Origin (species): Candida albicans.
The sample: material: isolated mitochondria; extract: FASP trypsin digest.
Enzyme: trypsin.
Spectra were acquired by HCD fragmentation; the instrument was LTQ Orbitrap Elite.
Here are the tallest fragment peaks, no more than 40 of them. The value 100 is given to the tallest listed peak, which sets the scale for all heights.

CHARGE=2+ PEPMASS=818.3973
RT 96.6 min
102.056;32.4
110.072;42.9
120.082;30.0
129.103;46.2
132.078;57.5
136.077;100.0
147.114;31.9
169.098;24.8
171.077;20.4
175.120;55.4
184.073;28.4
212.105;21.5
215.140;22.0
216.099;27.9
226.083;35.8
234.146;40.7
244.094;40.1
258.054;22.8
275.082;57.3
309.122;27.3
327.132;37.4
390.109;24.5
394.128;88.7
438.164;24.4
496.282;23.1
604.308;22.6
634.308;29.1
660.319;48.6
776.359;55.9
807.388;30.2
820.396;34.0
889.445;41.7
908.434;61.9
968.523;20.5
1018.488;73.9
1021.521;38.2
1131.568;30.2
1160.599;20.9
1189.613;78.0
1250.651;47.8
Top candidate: TSGSNPALTFPC[Carbamidomethyl]LDR [fairly confident]
Modified residues: carbamidomethylation on C12 | Molecular formula: C69H110N20O24S | Theoretical neutral mass: 1634.7723 Da | Matched intensity: 23% | Bond coverage: 6 of 14 | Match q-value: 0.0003 | Protein: AB hydrolase-1 domain-containing protein (CAALFM_C111610CA, A0A1D8PFA3) | Precursor neutral mass: 1634.780 Da
Marked peaks: 1189.613: y10, 908.434: y7, 175.120: y1, 660.319: y5, 1021.521: y8, 807.388: y6, 120.082: F immonium, 171.077: b2-18